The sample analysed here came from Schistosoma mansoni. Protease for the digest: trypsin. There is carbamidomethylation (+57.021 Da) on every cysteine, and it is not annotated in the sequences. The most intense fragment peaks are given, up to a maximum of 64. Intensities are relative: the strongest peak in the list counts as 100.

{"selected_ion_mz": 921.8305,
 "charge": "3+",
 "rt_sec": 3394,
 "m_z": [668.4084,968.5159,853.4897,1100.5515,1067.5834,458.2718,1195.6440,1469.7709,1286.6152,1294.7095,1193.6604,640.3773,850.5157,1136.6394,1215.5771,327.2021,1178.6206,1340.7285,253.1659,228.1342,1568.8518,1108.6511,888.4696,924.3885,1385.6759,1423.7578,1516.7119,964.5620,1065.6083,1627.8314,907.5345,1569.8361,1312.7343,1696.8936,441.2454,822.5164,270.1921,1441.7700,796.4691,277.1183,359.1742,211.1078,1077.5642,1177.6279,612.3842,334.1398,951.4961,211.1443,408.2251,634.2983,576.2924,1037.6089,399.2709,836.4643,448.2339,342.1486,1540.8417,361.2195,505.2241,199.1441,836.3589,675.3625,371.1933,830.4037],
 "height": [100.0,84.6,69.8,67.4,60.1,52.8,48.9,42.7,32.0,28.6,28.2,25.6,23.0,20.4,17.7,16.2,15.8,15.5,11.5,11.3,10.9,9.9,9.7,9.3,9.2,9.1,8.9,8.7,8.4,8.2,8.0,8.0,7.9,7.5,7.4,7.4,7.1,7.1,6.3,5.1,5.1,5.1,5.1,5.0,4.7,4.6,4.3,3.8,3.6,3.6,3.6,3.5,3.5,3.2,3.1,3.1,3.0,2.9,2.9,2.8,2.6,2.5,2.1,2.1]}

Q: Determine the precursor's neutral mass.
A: The calculation (m/z − 1.00728) × 3 returns 2762.470 Da.

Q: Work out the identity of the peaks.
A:
361.2195	y3
458.2718	y4
668.4084	y6
796.4691	y7
853.4897	y8
968.5159	y9
1067.5834	y10
1195.6440	y11
1294.7095	y12
1423.7578	y13
1627.8314	y15
270.1921	b2
640.3773	b6
850.5157	b8
907.5345	b9
964.5620	b10
1065.6083	b11
1136.6394	b12
1193.6604	b13
1340.7285	b14
1469.7709	b15
1568.8518	b16
1696.8936	b17
441.2454	y4-NH3
836.4643	y8-NH3
951.4961	y9-NH3
1177.6279	y11-H2O
1178.6206	y11-NH3
253.1659	b2-NH3
612.3842	a6
822.5164	a8
1037.6089	a11
1108.6511	a12
1312.7343	a14
1441.7700	a15
1540.8417	a16
211.1443	PI internal
228.1342	VQ internal
277.1183	FE internal
327.2021	VQV internal
334.1398	GFE internal
371.1933	PTTA internal

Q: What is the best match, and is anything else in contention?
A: IRPTTAPIGGTAGFEVQVDGQPLPSVR (99%)

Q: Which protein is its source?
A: non-specific serine/threonine protein kinase (A0A5K4ELN3), residues 4703 to 4729 (other genes whose proteins hold it: 1).

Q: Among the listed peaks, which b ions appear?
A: b2, b6, b8, b9, b10, b11, b12, b13, b14, b15, b16 and b17.

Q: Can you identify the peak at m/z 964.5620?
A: The ion at m/z 964.5620 is b10, corresponding to the first 10 residues (IRPTTAPIGG), charge 1+.

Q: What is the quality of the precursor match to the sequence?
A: Calc. m/z 921.8311, error -0.7 ppm.